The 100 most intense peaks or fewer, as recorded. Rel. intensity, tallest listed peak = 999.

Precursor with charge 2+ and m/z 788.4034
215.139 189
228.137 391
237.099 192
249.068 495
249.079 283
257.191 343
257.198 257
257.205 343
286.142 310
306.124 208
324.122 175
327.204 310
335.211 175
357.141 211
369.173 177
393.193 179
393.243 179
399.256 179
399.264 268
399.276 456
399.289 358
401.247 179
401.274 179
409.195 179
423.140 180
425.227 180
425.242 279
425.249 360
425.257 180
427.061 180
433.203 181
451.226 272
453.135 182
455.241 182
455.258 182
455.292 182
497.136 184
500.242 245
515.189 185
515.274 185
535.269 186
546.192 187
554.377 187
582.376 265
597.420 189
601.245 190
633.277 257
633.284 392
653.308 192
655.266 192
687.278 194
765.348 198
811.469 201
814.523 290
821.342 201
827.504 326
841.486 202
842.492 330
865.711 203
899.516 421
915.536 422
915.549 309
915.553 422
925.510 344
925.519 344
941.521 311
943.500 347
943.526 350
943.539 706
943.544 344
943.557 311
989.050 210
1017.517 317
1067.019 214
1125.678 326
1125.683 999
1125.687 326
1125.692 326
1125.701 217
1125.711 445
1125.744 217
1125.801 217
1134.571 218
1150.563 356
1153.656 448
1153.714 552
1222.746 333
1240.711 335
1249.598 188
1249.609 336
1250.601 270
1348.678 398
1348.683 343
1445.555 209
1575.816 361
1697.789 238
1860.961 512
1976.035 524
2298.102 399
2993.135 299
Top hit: NLVVRPYTPISSDD
Confidence: firm, 99%
Not ruled out: none close
Formula: C69H110N18O24
Precursor error: -1.1 ppm
Matched intensity: 17%
Backbone bonds with an ion: 7 of 13
Protein match: NADH-cytochrome b5 reductase 3 (CYB5R3, P00387)
Organism: Homo sapiens
Ions assigned: {"228.137": "b2+", "327.204": "b3+", "423.140": "y4+", "554.377": "a5+", "582.376": "b5+", "633.277": "y6+", "842.492": "b7+", "915.549": "a8+", "925.519": "b8-H2O+", "943.539": "b8+", "1240.711": "b11+", "1249.609": "y11+", "1250.601": "y11+ 13C", "1348.678": "y12+", "1575.816": "prec+"}

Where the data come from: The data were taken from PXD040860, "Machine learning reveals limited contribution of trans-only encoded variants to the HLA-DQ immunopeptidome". Sample: Homo sapiens. The peptides were measured without protease digestion. The data come from TripleTOF 5600.